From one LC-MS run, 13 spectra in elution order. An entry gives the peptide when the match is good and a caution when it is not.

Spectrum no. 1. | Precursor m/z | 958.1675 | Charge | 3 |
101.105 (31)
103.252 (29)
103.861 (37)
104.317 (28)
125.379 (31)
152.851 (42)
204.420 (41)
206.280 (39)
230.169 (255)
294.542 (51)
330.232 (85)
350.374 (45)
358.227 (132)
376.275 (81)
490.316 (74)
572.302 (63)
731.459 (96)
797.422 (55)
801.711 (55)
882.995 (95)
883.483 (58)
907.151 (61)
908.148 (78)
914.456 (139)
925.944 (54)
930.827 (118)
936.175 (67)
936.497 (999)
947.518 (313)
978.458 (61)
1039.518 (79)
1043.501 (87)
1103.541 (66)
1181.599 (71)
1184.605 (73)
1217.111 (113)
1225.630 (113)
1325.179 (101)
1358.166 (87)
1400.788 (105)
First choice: [TMT6plex]-QMM[Oxidation]QVDEHARPQTTLEQLNK[TMT6plex] via the M+1 peak, low, 50%; alternatively [TMT6plex]-QM[Oxidation]MQVDEHARPQTTLEQLNK[TMT6plex] via the M+1 peak, low, 40%
Protein match: Acetyl-CoA acyltransferase 2 (ACAA2, A0ABI7Y556)
Peaks accounted for under the best match:
101.105 (31) = ?
103.252 (29) = ?
103.861 (37) = ?
104.317 (28) = ?
125.379 (31) = ?
152.851 (42) = ?
204.420 (41) = ?
206.280 (39) = ?
230.169 (255) = cleaved tag
294.542 (51) = ?
330.232 (85) = a1
350.374 (45) = ?
358.227 (132) = b1
376.275 (81) = y1
490.316 (74) = y2
572.302 (63) = b3-64
731.459 (96) = y4
797.422 (55) = ?
801.711 (55) = ?
882.995 (95) = y13^2+
883.483 (58) = ?
907.151 (61) = ?
908.148 (78) = ?
914.456 (139) = b6-64
925.944 (54) = ?
930.827 (118) = ?
936.175 (67) = ?
936.497 (999) = p-64^3+
947.518 (313) = y14^2+
978.458 (61) = b6
1039.518 (79) = ?
1043.501 (87) = b7-64
1103.541 (66) = ?
1181.599 (71) = ?
1184.605 (73) = ?
1217.111 (113) = ?
1225.630 (113) = ?
1325.179 (101) = ?
1358.166 (87) = ?
1400.788 (105) = y10

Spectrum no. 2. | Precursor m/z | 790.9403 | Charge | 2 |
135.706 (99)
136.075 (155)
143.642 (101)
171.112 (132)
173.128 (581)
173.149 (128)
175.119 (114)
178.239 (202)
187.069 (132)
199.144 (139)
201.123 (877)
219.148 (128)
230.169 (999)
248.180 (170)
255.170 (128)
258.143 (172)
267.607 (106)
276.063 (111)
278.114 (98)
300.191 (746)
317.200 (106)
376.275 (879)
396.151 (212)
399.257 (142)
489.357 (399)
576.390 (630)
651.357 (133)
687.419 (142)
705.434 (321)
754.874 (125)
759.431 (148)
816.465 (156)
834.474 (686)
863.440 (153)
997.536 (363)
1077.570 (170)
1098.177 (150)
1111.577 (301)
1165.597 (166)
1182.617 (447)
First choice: SIVVANYEESIK[TMT6plex], very high, 99%
Protein match: 4-hydroxyphenylpyruvate dioxygenase (HPD, A0ABI7Z1G3)
Peaks accounted for:
135.706 (99) = ?
136.075 (155) = imm(Y)
143.642 (101) = ?
171.112 (132) = internal-VA
173.128 (581) = a2
173.149 (128) = ?
175.119 (114) = ?
178.239 (202) = ?
187.069 (132) = ?
199.144 (139) = internal-VV
201.123 (877) = b2
219.148 (128) = ?
230.169 (999) = cleaved tag
248.180 (170) = ?
255.170 (128) = ?
258.143 (172) = ?
267.607 (106) = ?
276.063 (111) = ?
278.114 (98) = internal-NY
300.191 (746) = b3
317.200 (106) = ?
376.275 (879) = y1
396.151 (212) = ?
399.257 (142) = b4
489.357 (399) = y2
576.390 (630) = y3
651.357 (133) = ?
687.419 (142) = y4-18
705.434 (321) = y4
754.874 (125) = ?
759.431 (148) = ?
816.465 (156) = y5-18
834.474 (686) = y5
863.440 (153) = ?
997.536 (363) = y6
1077.570 (170) = ?
1098.177 (150) = ?
1111.577 (301) = y7
1165.597 (166) = y8-17
1182.617 (447) = y8

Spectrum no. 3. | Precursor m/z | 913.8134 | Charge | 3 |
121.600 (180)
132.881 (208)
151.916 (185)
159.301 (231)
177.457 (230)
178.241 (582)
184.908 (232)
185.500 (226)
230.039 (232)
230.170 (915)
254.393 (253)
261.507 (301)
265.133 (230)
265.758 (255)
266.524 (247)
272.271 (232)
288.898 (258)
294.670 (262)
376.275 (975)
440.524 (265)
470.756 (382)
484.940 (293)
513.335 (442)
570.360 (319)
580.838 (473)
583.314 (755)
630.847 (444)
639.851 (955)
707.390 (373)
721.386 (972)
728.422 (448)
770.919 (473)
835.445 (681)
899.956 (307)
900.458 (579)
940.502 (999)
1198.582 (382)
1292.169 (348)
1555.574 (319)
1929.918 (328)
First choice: [TMT6plex]-AERPAFYTIYVEEPDSAGHK[TMT6plex] via the M+1 peak, very high, 99%
Protein match: Ectonucleotide pyrophosphatase/phosphodiesterase family member 3 (ENPP3, A0ABI7XG65)
Peaks accounted for:
121.600 (180) = ?
132.881 (208) = ?
151.916 (185) = ?
159.301 (231) = ?
177.457 (230) = ?
178.241 (582) = ?
184.908 (232) = ?
185.500 (226) = ?
230.039 (232) = ?
230.170 (915) = cleaved tag
254.393 (253) = ?
261.507 (301) = ?
265.133 (230) = ?
265.758 (255) = ?
266.524 (247) = ?
272.271 (232) = ?
288.898 (258) = ?
294.670 (262) = ?
376.275 (975) = y1
440.524 (265) = ?
470.756 (382) = y7^2+
484.940 (293) = ?
513.335 (442) = y2
570.360 (319) = y3
580.838 (473) = ?
583.314 (755) = b8^2+
630.847 (444) = b9-18^2+
639.851 (955) = b9^2+
707.390 (373) = ?
721.386 (972) = b10^2+
728.422 (448) = y5
770.919 (473) = b11^2+
835.445 (681) = b12^2+
899.956 (307) = b13^2+
900.458 (579) = b13^2+ isotope
940.502 (999) = y7
1198.582 (382) = y9
1292.169 (348) = ?
1555.574 (319) = ?
1929.918 (328) = ?

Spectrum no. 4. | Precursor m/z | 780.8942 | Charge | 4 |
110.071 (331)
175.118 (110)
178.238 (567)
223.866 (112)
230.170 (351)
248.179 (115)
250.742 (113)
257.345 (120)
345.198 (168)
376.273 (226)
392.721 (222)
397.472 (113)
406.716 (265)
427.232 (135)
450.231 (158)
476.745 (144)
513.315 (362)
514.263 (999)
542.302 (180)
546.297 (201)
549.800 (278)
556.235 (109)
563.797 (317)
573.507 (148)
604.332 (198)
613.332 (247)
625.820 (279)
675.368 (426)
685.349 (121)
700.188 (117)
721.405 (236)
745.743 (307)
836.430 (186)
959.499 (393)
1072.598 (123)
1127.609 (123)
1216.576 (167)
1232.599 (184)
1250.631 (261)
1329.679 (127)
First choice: [TMT6plex]-TC[Carbamidomethyl]LAHSAGVVPTSQSLADMQDHAPAIGR via the M+1 peak, high, 90%
Protein match: Ecm29 proteasome adaptor and scaffold (ECPAS, A0ABI7WG39)
Peaks accounted for:
110.071 (331) = imm(H)
175.118 (110) = y1
178.238 (567) = ?
223.866 (112) = ?
230.170 (351) = cleaved tag
248.179 (115) = ?
250.742 (113) = ?
257.345 (120) = ?
345.198 (168) = ?
376.273 (226) = ?
392.721 (222) = ?
397.472 (113) = ?
406.716 (265) = b5^2+
427.232 (135) = ?
450.231 (158) = b6^2+
476.745 (144) = b7-18^2+
513.315 (362) = y5
514.263 (999) = b8^2+
542.302 (180) = ?
546.297 (201) = ?
549.800 (278) = ?
556.235 (109) = ?
563.797 (317) = b9^2+
573.507 (148) = ?
604.332 (198) = b3
613.332 (247) = b10^2+
625.820 (279) = ?
675.368 (426) = b4
685.349 (121) = ?
700.188 (117) = ?
721.405 (236) = y7
745.743 (307) = ?
836.430 (186) = y8
959.499 (393) = ?
1072.598 (123) = ?
1127.609 (123) = ?
1216.576 (167) = ?
1232.599 (184) = ?
1250.631 (261) = ?
1329.679 (127) = ?

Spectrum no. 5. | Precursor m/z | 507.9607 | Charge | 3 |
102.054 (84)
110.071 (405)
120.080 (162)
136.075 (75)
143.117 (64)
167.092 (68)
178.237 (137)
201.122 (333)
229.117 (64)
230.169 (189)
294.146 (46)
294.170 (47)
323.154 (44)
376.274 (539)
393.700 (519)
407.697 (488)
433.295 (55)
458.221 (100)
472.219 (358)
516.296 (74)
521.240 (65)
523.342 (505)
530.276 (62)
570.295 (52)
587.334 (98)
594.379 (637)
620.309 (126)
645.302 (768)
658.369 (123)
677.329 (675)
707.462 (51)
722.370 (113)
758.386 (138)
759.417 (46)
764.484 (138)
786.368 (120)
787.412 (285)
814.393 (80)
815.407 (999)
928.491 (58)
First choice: [TMT6plex]-N[Deamidated]GQDLGIAFK[TMT6plex], high, 95%
Protein match: Uncharacterized protein (HNRNPU, A0ABI7WM29)
Peaks accounted for:
102.054 (84) = ?
110.071 (405) = ?
120.080 (162) = imm(F)
136.075 (75) = ?
143.117 (64) = ?
167.092 (68) = ?
178.237 (137) = ?
201.122 (333) = internal-DL-28
229.117 (64) = internal-DL
230.169 (189) = cleaved tag
294.146 (46) = ?
294.170 (47) = ?
323.154 (44) = ?
376.274 (539) = y1
393.700 (519) = ?
407.697 (488) = ?
433.295 (55) = ?
458.221 (100) = ?
472.219 (358) = ?
516.296 (74) = ?
521.240 (65) = ?
523.342 (505) = y2
530.276 (62) = b3
570.295 (52) = ?
587.334 (98) = ?
594.379 (637) = y3
620.309 (126) = ?
645.302 (768) = b4
658.369 (123) = ?
677.329 (675) = ?
707.462 (51) = y4
722.370 (113) = ?
758.386 (138) = b5
759.417 (46) = ?
764.484 (138) = y5
786.368 (120) = ?
787.412 (285) = a6
814.393 (80) = ?
815.407 (999) = b6
928.491 (58) = b7

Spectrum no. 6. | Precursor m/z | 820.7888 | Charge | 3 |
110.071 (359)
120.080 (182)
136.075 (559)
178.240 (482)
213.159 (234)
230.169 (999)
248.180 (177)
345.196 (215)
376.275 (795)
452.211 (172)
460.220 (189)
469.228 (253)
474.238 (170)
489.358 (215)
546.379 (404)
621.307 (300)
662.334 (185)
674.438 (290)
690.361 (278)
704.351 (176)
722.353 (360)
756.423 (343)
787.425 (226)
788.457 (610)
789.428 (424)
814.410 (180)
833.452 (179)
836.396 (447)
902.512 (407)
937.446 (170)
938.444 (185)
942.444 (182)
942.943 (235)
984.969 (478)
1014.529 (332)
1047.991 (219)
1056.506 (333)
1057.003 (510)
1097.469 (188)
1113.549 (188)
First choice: [TMT6plex]-TQGSSVLGQQLQEEAQGLK[TMT6plex] via the M+1 peak, high, 90%
Protein match: Prominin 2 (PROM2, A0ABI7XZV1)
Peaks accounted for:
110.071 (359) = ?
120.080 (182) = ?
136.075 (559) = ?
178.240 (482) = ?
213.159 (234) = ?
230.169 (999) = cleaved tag
248.180 (177) = ?
345.196 (215) = ?
376.275 (795) = y1
452.211 (172) = ?
460.220 (189) = ?
469.228 (253) = ?
474.238 (170) = ?
489.358 (215) = y2
546.379 (404) = y3
621.307 (300) = ?
662.334 (185) = ?
674.438 (290) = y4
690.361 (278) = b5
704.351 (176) = ?
722.353 (360) = ?
756.423 (343) = ?
787.425 (226) = ?
788.457 (610) = ?
789.428 (424) = b6
814.410 (180) = ?
833.452 (179) = ?
836.396 (447) = ?
902.512 (407) = b7
937.446 (170) = ?
938.444 (185) = ?
942.444 (182) = ?
942.943 (235) = ?
984.969 (478) = ?
1014.529 (332) = ?
1047.991 (219) = ?
1056.506 (333) = ?
1057.003 (510) = ?
1097.469 (188) = ?
1113.549 (188) = ?

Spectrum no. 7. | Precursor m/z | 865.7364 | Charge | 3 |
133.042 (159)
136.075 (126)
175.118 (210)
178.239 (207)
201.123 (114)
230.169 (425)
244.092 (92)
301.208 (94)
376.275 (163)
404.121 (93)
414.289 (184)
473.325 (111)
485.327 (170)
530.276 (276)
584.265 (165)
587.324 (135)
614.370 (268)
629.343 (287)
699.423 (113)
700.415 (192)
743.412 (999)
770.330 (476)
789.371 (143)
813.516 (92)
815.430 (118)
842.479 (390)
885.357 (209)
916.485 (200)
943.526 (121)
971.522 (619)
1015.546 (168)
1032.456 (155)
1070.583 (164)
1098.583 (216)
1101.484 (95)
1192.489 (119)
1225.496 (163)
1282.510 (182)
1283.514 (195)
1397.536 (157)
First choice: [TMT6plex]-AGGDVC[Carbamidomethyl]QDC[Carbamidomethyl]IQM[Oxidation]VTDIQNAVR, high, 90%
Protein match: Prosaposin (PSAP, A0ABI7YHN0)
Peaks accounted for:
133.042 (159) = imm(C(cam))
136.075 (126) = ?
175.118 (210) = y1
178.239 (207) = ?
201.123 (114) = ?
230.169 (425) = cleaved tag
244.092 (92) = ?
301.208 (94) = b1
376.275 (163) = ?
404.121 (93) = internal-C[Carbamidomethyl]QD
414.289 (184) = ?
473.325 (111) = ?
485.327 (170) = ?
530.276 (276) = b4
584.265 (165) = ?
587.324 (135) = y5
614.370 (268) = ?
629.343 (287) = b5
699.423 (113) = ?
700.415 (192) = y6
743.412 (999) = ?
770.330 (476) = ?
789.371 (143) = b6
813.516 (92) = ?
815.430 (118) = y7
842.479 (390) = ?
885.357 (209) = ?
916.485 (200) = y8
943.526 (121) = ?
971.522 (619) = ?
1015.546 (168) = y9
1032.456 (155) = b8
1070.583 (164) = ?
1098.583 (216) = y10-64
1101.484 (95) = ?
1192.489 (119) = b9
1225.496 (163) = ?
1282.510 (182) = ?
1283.514 (195) = ?
1397.536 (157) = ?

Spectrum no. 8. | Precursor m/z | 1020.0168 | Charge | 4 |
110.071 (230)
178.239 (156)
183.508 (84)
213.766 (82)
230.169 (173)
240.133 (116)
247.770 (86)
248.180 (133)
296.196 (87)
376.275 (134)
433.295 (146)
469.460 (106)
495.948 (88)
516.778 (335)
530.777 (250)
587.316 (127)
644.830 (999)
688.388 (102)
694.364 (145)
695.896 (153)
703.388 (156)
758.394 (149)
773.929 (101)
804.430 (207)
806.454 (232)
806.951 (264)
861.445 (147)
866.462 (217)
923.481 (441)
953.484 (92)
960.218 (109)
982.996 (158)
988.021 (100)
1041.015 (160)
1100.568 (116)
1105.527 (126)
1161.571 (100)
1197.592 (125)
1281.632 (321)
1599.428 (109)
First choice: [TMT6plex]-TVC[Carbamidomethyl]IYGHLDVQPAALEDGWDSEPFTLVERDGK[TMT6plex] via the M+1 peak, high, 90%
Protein match: Cytosolic non-specific dipeptidase (CNDP2, A0ABI7X4T6)
Peaks accounted for:
110.071 (230) = imm(H)
178.239 (156) = ?
183.508 (84) = ?
213.766 (82) = ?
230.169 (173) = cleaved tag
240.133 (116) = internal-PAA
247.770 (86) = ?
248.180 (133) = ?
296.196 (87) = ?
376.275 (134) = y1
433.295 (146) = y2
469.460 (106) = ?
495.948 (88) = ?
516.778 (335) = ?
530.777 (250) = b7^2+
587.316 (127) = b8^2+
644.830 (999) = b9^2+
688.388 (102) = ?
694.364 (145) = b10^2+
695.896 (153) = y10^2+
703.388 (156) = ?
758.394 (149) = b11^2+
773.929 (101) = ?
804.430 (207) = ?
806.454 (232) = ?
806.951 (264) = ?
861.445 (147) = y13^2+
866.462 (217) = b5
923.481 (441) = b6
953.484 (92) = ?
960.218 (109) = ?
982.996 (158) = y15^2+
988.021 (100) = ?
1041.015 (160) = ?
1100.568 (116) = ?
1105.527 (126) = ?
1161.571 (100) = y18^2+
1197.592 (125) = ?
1281.632 (321) = ?
1599.428 (109) = ?

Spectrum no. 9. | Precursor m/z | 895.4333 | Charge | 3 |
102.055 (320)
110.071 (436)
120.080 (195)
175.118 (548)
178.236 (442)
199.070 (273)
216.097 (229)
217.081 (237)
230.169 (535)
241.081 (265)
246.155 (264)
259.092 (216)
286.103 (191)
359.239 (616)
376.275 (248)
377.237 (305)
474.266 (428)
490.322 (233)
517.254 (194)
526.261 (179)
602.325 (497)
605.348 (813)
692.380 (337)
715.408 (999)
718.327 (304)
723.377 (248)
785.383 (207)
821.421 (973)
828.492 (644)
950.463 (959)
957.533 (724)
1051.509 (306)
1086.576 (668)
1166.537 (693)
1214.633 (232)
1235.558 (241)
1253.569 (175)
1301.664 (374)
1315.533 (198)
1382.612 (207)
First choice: [TMT6plex]-FLDSEETDSESQEEIIQDIAR via the M+1 peak, very high, 99%
Protein match: BH3-interacting domain death agonist (BID, A0ABI7YX20)
Peaks accounted for:
102.055 (320) = imm(E)
110.071 (436) = ?
120.080 (195) = imm(F)
175.118 (548) = y1
178.236 (442) = ?
199.070 (273) = internal-SE-18
216.097 (229) = internal-SQ
217.081 (237) = internal-SE
230.169 (535) = cleaved tag
241.081 (265) = internal-EE-18
246.155 (264) = y2
259.092 (216) = internal-EE
286.103 (191) = ?
359.239 (616) = y3
376.275 (248) = ?
377.237 (305) = b1
474.266 (428) = y4
490.322 (233) = b2
517.254 (194) = ?
526.261 (179) = ?
602.325 (497) = y5
605.348 (813) = b3
692.380 (337) = b4
715.408 (999) = y6
718.327 (304) = ?
723.377 (248) = ?
785.383 (207) = ?
821.421 (973) = b5
828.492 (644) = y7
950.463 (959) = b6
957.533 (724) = y8
1051.509 (306) = b7
1086.576 (668) = y9
1166.537 (693) = b8
1214.633 (232) = y10
1235.558 (241) = b9-18
1253.569 (175) = b9
1301.664 (374) = y11
1315.533 (198) = ?
1382.612 (207) = b10

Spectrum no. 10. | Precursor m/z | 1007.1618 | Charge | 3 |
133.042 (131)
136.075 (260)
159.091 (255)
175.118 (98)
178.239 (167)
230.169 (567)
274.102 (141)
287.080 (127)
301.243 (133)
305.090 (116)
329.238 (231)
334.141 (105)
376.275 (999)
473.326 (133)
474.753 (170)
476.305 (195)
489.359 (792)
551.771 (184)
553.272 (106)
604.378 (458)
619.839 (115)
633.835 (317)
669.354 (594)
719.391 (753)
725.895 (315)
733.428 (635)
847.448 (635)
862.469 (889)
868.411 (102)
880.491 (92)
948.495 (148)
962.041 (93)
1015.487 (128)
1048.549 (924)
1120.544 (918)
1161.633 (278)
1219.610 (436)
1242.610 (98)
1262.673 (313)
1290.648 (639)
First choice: [TMT6plex]-VFQN[Deamidated]QTGDVAC[Carbamidomethyl]GSYTLWEEDLK[TMT6plex], high, 90%; alternatively [TMT6plex]-VFQ[Deamidated]NQTGDVAC[Carbamidomethyl]GSYTLWEEDLK[TMT6plex], very low, 10%
Protein match: Glucosylceramidase beta 3 (gene/pseudogene) (GBA3, A0ABI7ZG03)
Peaks accounted for under the best match:
133.042 (131) = imm(C(cam))
136.075 (260) = imm(Y)
159.091 (255) = imm(W)
175.118 (98) = ?
178.239 (167) = ?
230.169 (567) = cleaved tag
274.102 (141) = internal-TGD
287.080 (127) = internal-C[Carbamidomethyl]GS-18
301.243 (133) = a1
305.090 (116) = internal-C[Carbamidomethyl]GS
329.238 (231) = b1
334.141 (105) = ?
376.275 (999) = y1
473.326 (133) = ?
474.753 (170) = ?
476.305 (195) = b2
489.359 (792) = y2
551.771 (184) = ?
553.272 (106) = ?
604.378 (458) = ?
619.839 (115) = ?
633.835 (317) = ?
669.354 (594) = ?
719.391 (753) = b4
725.895 (315) = ?
733.428 (635) = y4
847.448 (635) = b5
862.469 (889) = y5
868.411 (102) = ?
880.491 (92) = ?
948.495 (148) = b6
962.041 (93) = ?
1015.487 (128) = ?
1048.549 (924) = y6
1120.544 (918) = b8
1161.633 (278) = y7
1219.610 (436) = b9
1242.610 (98) = ?
1262.673 (313) = y8
1290.648 (639) = b10

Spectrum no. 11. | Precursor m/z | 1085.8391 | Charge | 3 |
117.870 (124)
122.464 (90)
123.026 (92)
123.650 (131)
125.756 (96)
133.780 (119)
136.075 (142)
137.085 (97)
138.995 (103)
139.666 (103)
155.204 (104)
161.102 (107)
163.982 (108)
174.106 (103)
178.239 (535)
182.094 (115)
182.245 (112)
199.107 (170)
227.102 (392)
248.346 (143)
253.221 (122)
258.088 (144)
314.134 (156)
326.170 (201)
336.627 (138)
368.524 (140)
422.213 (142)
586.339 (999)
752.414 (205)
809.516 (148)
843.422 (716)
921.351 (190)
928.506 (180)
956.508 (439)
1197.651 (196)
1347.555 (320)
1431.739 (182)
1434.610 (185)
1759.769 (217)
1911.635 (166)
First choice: [TMT6plex]-NLEPC[Carbamidomethyl]LQIYAPEVSPDTIM[Oxidation]EC[Carbamidomethyl]AMGDR via the M+1 peak, very low, 35%; alternatively [TMT6plex]-NLEPC[Carbamidomethyl]LQIYAPEVSPDTIMEC[Carbamidomethyl]AM[Oxidation]GDR via the M+1 peak, very low, 20%
Peaks accounted for under the best match:
117.870 (124) = ?
122.464 (90) = ?
123.026 (92) = ?
123.650 (131) = ?
125.756 (96) = ?
133.780 (119) = ?
136.075 (142) = imm(Y)
137.085 (97) = ?
138.995 (103) = ?
139.666 (103) = ?
155.204 (104) = ?
161.102 (107) = ?
163.982 (108) = ?
174.106 (103) = ?
178.239 (535) = ?
182.094 (115) = ?
182.245 (112) = ?
199.107 (170) = ?
227.102 (392) = ?
248.346 (143) = ?
253.221 (122) = ?
258.088 (144) = ?
314.134 (156) = internal-PDT
326.170 (201) = internal-PEV
336.627 (138) = ?
368.524 (140) = ?
422.213 (142) = ?
586.339 (999) = b3
752.414 (205) = ?
809.516 (148) = ?
843.422 (716) = b5
921.351 (190) = y8-64
928.506 (180) = a6
956.508 (439) = b6
1197.651 (196) = b8
1347.555 (320) = ?
1431.739 (182) = b10
1434.610 (185) = ?
1759.769 (217) = y16-64
1911.635 (166) = ?

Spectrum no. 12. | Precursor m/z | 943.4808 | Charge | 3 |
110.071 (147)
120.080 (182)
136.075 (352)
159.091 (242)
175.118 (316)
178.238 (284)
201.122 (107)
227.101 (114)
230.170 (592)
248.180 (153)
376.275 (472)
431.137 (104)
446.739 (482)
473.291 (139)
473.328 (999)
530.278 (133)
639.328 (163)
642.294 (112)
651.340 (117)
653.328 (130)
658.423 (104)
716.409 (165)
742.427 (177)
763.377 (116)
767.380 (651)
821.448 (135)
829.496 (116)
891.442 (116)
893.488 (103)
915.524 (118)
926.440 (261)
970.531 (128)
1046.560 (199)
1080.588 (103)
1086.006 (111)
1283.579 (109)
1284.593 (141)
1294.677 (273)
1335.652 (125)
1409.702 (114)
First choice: [TMT6plex]-VYREDVGPC[Carbamidomethyl]LDFTMQELSALVR via the M+1 peak, high, 90%
Protein match: GDP/GTP exchange factor Sec2 N-terminal domain-containing protein (RAB3IL1, A0ABI7ZVQ7)
Peaks accounted for:
110.071 (147) = ?
120.080 (182) = imm(F)
136.075 (352) = imm(Y)
159.091 (242) = ?
175.118 (316) = y1
178.238 (284) = ?
201.122 (107) = ?
227.101 (114) = ?
230.170 (592) = cleaved tag
248.180 (153) = ?
376.275 (472) = ?
431.137 (104) = ?
446.739 (482) = b5^2+
473.291 (139) = ?
473.328 (999) = ?
530.278 (133) = ?
639.328 (163) = y11-17^2+
642.294 (112) = ?
651.340 (117) = ?
653.328 (130) = b9^2+
658.423 (104) = y6
716.409 (165) = ?
742.427 (177) = ?
763.377 (116) = ?
767.380 (651) = b11^2+
821.448 (135) = ?
829.496 (116) = ?
891.442 (116) = b13^2+
893.488 (103) = ?
915.524 (118) = y8
926.440 (261) = ?
970.531 (128) = ?
1046.560 (199) = y9
1080.588 (103) = ?
1086.006 (111) = ?
1283.579 (109) = ?
1284.593 (141) = ?
1294.677 (273) = y11
1335.652 (125) = ?
1409.702 (114) = y12

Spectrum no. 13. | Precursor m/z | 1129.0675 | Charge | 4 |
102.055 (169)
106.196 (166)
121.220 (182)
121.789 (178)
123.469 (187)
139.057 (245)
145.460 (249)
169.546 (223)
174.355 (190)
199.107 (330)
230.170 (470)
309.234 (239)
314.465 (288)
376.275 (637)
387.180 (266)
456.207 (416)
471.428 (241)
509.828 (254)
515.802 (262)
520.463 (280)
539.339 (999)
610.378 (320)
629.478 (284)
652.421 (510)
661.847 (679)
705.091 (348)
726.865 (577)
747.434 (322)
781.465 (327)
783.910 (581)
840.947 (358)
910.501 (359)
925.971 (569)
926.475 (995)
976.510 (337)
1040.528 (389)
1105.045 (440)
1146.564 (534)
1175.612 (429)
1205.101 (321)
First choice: [TMT6plex]-LHAYDQHLN[Deamidated]MILGDVEETVTTIEIDEETYEEIYK[TMT6plex], low, 45%; alternatively [TMT6plex]-LHAYDQHLNMILGDVEETVTTIEIDEETYEEIYK[TMT6plex] via the M+1 peak, very low, 35%; alternatively [TMT6plex]-LHAYDQ[Deamidated]HLNMILGDVEETVTTIEIDEETYEEIYK[TMT6plex], very low, 10%
Protein match: Sm domain-containing protein (LSM3, A0ABI7XBJ0)
Peaks accounted for under the best match:
102.055 (169) = imm(E)
106.196 (166) = ?
121.220 (182) = ?
121.789 (178) = ?
123.469 (187) = ?
139.057 (245) = ?
145.460 (249) = ?
169.546 (223) = ?
174.355 (190) = ?
199.107 (330) = ?
230.170 (470) = cleaved tag
309.234 (239) = ?
314.465 (288) = ?
376.275 (637) = y1
387.180 (266) = ?
456.207 (416) = ?
471.428 (241) = ?
509.828 (254) = ?
515.802 (262) = ?
520.463 (280) = ?
539.339 (999) = y2
610.378 (320) = ?
629.478 (284) = ?
652.421 (510) = y3
661.847 (679) = b9^2+
705.091 (348) = ?
726.865 (577) = ?
747.434 (322) = ?
781.465 (327) = y4
783.910 (581) = b11^2+
840.947 (358) = ?
910.501 (359) = y5
925.971 (569) = ?
926.475 (995) = b14^2+
976.510 (337) = ?
1040.528 (389) = b16^2+
1105.045 (440) = b17^2+
1146.564 (534) = b18-18^2+
1175.612 (429) = ?
1205.101 (321) = b19^2+

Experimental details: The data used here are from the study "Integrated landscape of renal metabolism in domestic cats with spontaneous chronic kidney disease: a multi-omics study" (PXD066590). Biological source: Felis catus. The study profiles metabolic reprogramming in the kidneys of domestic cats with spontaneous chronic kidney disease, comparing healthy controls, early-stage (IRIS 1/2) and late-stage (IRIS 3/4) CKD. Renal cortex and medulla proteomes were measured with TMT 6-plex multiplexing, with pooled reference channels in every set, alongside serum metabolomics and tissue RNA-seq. Sample conditions: material: kidney cortex. The protein sample was treated with trypsin for digestion. Instrument | Orbitrap Fusion Lumos.